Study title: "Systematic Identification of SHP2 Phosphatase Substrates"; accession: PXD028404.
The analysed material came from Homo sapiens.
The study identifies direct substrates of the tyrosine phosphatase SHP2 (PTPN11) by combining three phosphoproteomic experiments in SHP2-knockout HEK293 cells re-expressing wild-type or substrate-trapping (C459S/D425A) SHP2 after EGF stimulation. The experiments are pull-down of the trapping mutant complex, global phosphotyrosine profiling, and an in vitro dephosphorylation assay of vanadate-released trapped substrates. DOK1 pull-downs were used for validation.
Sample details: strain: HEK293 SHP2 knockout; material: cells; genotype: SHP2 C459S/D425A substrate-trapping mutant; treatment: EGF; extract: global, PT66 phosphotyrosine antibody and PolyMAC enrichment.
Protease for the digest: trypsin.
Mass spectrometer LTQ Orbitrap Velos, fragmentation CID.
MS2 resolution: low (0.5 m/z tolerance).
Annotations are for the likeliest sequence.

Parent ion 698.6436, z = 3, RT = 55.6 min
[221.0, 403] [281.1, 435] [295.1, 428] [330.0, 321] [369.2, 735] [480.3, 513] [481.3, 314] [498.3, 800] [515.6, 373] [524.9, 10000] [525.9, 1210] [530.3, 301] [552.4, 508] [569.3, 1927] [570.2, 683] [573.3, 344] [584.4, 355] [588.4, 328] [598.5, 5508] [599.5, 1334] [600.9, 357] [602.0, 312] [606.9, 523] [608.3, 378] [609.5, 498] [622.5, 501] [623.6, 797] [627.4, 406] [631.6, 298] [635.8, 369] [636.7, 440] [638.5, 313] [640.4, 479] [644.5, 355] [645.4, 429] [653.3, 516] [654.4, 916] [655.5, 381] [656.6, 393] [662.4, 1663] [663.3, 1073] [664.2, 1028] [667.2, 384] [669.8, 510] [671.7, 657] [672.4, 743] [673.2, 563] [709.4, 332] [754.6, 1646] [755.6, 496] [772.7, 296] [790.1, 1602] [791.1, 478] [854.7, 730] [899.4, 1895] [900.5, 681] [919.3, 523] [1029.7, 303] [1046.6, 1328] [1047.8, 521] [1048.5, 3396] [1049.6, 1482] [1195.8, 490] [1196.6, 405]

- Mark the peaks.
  [(480.3, "y4"), (609.5, "y5 +E"), (1048.5, "y8 +PY[Phospho]V"), (524.9, "y8++"), (598.5, "y9++ +F"), (662.4, "y10++ +Q"), (754.6, "y12++ +IA"), (790.1, "y13++ +A"), (899.4, "b8"), (1046.6, "b9 +F"), (369.2, "b3-H2O"), (498.3, "b4-H2O"), (569.3, "b5-H2O"), (900.5, "b8 isotope"), (1049.6, "y8 isotope")]

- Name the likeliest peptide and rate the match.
  EQEEAIAQFPY[Phospho]VEFTGR
Chance of being right: 0.99
Not ruled out: none found

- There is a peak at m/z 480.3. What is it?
  The signal at m/z 480.3 corresponds to y4, namely the last 4 residues (FTGR), charge 1+.

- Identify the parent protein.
  Transmembrane protein 106C (TMEM106C, Q9BVX2), residues 30 to 46.

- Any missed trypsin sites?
  Missed sites: 0.

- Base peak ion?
  m/z 524.9 is due to y8++, that is, the last 8 residues (PYVEFTGR), charge 2+.